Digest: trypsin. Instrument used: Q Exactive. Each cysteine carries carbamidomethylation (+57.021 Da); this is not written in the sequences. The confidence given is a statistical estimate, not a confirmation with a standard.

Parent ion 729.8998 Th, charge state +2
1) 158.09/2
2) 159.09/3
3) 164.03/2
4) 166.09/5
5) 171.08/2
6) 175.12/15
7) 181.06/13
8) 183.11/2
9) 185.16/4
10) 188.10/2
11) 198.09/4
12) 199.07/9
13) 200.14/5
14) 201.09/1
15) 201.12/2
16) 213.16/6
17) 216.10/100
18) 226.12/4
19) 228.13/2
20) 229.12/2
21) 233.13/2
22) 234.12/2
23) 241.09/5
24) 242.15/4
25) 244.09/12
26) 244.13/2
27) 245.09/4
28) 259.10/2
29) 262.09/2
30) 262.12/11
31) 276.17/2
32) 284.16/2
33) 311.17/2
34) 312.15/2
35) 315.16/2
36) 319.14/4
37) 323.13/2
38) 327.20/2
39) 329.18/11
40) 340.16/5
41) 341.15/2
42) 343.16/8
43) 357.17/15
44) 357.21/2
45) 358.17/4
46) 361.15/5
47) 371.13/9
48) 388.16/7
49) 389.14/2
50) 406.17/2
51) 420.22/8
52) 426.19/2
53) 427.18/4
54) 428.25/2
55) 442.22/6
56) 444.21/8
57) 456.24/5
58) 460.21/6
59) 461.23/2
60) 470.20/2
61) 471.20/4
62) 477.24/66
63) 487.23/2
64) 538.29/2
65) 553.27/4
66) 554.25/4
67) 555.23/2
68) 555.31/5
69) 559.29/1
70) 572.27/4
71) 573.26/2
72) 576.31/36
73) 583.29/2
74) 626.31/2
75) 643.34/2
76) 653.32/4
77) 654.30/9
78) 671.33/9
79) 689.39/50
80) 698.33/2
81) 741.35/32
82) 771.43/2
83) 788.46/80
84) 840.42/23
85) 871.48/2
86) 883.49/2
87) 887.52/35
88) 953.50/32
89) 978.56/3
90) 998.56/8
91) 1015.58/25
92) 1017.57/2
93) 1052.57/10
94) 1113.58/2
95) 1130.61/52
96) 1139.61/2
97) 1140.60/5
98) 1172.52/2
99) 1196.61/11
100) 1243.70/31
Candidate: unidentified